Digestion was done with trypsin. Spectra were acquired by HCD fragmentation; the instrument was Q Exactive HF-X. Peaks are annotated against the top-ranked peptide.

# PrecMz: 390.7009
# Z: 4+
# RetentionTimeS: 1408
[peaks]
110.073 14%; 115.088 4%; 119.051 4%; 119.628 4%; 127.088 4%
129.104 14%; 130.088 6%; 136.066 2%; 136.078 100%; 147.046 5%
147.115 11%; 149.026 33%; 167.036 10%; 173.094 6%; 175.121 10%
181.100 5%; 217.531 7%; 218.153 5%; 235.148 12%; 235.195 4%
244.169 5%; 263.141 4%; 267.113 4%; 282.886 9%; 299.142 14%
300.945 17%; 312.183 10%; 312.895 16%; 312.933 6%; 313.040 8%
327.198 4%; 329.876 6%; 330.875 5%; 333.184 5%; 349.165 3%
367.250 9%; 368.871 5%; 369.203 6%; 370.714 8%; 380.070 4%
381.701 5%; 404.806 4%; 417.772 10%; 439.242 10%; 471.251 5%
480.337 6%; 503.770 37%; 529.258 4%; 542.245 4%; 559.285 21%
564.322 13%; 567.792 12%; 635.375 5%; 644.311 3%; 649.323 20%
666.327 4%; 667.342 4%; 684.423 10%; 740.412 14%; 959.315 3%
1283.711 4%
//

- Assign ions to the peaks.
  - y1, 147.115
- y2, 244.169
- y6, 740.412
- y6++, 370.714
- y7++, 439.242
- y8++, 503.770
- y9++, 567.792
- y10++, 649.323
- b2, 263.141
- y1-H2O, 129.104
- y1-NH3, 130.088
- y9-NH3++, 559.285
- a2, 235.148
- H immonium, 110.073
- Y immonium, 136.078

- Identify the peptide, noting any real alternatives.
  VYYQEHPERNPK
Confidence: very strong, 99%